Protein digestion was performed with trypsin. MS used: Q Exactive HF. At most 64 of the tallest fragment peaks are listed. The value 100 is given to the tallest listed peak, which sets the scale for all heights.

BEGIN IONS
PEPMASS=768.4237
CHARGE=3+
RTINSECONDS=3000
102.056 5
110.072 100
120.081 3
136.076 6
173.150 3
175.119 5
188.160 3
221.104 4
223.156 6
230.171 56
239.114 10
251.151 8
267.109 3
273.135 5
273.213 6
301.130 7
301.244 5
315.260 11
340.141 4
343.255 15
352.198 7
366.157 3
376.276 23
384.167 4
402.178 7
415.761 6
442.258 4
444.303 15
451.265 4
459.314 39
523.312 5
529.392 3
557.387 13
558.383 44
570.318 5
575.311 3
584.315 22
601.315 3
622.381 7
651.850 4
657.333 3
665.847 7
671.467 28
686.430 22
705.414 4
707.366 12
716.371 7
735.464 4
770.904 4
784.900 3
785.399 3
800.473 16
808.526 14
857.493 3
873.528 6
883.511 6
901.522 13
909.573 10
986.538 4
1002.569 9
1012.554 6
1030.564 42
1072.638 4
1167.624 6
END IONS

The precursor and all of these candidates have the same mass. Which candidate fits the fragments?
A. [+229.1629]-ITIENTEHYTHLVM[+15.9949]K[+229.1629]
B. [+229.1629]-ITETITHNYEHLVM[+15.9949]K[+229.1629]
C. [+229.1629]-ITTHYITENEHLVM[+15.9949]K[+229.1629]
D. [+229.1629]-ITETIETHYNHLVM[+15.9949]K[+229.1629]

A fits best.

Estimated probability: 0.99
Marked peaks:
ion	m/z
y1	376.276
y2	523.312
y3	622.381
y4	735.464
b1	343.255
b2	444.303
b3	557.387
b4	686.430
b5	800.473
b6	901.522
b7	1030.564
b8	1167.624
b8++	584.315
b9++	665.847
b10++	716.371
b11++	784.900
y2-CH4SO	459.314
y3-CH4SO	558.383
y4-CH4SO	671.467
y5-CH4SO	808.526
y6-CH4SO	909.573
y7-CH4SO	1072.638
b6-H2O	883.511
b7-H2O	1012.554
b8-H2O++	575.311
b9-NH3++	657.333
b10-H2O++	707.366
a1	315.260
a3	529.392
a6	873.528
a7	1002.569
int. TH-H2O	221.104
int. HL-CO	223.156
int. TH	239.114
int. HL	251.151
int. EH	267.109
int. HY-CO	273.135
int. HY	301.130
int. THL	352.198
int. HYT-H2O	384.167
int. HYT	402.178
int. THLV	451.265
Imm-E	102.056
Imm-H	110.072
Imm-Y	136.076
whole tag	230.171
b11++ 13C	785.399